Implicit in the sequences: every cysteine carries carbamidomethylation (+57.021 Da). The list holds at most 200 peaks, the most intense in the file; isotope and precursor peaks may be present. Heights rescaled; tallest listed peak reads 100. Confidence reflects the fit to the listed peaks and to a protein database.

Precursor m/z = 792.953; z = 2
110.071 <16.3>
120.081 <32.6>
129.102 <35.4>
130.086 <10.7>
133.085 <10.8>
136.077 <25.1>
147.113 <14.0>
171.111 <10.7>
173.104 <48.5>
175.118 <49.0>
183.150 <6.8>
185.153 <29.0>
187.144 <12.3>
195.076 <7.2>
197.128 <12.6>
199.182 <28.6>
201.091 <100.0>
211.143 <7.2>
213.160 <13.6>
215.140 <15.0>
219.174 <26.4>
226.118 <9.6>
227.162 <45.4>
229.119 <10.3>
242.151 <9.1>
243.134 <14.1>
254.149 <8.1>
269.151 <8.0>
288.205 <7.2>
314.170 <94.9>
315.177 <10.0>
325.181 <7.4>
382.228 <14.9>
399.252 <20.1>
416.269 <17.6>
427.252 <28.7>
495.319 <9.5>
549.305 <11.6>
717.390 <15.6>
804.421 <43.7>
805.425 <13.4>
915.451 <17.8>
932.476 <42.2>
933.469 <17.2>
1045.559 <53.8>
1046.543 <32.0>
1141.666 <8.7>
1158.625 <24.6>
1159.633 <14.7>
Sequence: AELLLLQSTAEQLR
Certainty: confident
Chemical formula: C69H121N19O23
Calculated monoisotopic mass: 1583.8883 Da
Bond coverage: 9 of 13
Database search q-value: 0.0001
Source protein: Neuronal pentraxin receptor (Nptxr, Q99J85)
Position in protein: 116-129
Taxon: Mus musculus
Measured neutral mass: 1583.891 Da
Stretches of unproven order: A1-L3, T9-E11
Peak identities: b3 at 314.170, y9 at 1045.559, y1 at 175.118, y7 at 804.421, y8 at 932.476, b4 at 427.252, y10 at 1158.625, y8-NH3 at 915.451, y3 at 416.269, y6 at 717.390, y10 isotope at 1159.633, y7 isotope at 805.425, y2 at 288.205

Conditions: The origin of the sample is Mus musculus. The study asks how aging changes the amount and protein cargo of extracellular vesicles in the mouse brain. EV fractions were isolated from hemibrains of 4-, 12- and 22-month-old mice (6 per age, both sexes) and profiled by label-free proteomics. Conditions of this sample: strain: C57BL/6J; material: brain extracellular vesicles. Protease: trypsin. Spectrometer: Q Exactive HF.